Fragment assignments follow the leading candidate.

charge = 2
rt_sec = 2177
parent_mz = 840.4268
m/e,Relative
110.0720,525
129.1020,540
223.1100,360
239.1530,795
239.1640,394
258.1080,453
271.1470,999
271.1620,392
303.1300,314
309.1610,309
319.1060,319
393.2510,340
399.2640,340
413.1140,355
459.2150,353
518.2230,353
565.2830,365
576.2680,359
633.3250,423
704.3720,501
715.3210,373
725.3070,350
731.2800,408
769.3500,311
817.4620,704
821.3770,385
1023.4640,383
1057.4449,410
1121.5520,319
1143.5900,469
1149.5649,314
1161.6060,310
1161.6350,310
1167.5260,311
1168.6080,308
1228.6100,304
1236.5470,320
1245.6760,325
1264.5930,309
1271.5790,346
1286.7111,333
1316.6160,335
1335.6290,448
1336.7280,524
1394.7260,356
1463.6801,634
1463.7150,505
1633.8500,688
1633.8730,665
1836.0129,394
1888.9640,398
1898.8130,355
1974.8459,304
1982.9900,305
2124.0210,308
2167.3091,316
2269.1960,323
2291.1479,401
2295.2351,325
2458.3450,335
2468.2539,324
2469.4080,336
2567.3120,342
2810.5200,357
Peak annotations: 817.4620 b7; 1463.6801 b13; 704.3720 b6; 1143.5900 b10-H2O; 1335.6290 b12; 633.3250 b5; 1161.6060 b10; 1264.5930 b11
Putative IDs:
1. KDELFALEQSCAQVV	high
Chemical formula: C73H118N18O25S
Theoretical neutral mass: 1678.8236 Da
Precursor mass error: +9.2 ppm
Intensity explained: 15%
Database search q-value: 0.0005
Measured neutral mass: 1678.839 Da
Residues the ladder does not order: K1-F5, E8-S10

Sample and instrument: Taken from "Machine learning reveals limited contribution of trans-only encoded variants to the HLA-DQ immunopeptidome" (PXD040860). Sampled organism(s): Homo sapiens. The sample: run type: fraction series; strain: IHW09090; material: HLA-homozygous B lymphoblastoid cells; medium: RPMI with 15% fetal bovine serum and sodium pyruvate; extract: HLA-DQ-bound peptides (SPVL3 antibody affinity eluate); fraction: RP-HPLC fraction 25. No digest: the peptides were measured without adding a protease. Acquisition instrument: TripleTOF 5600.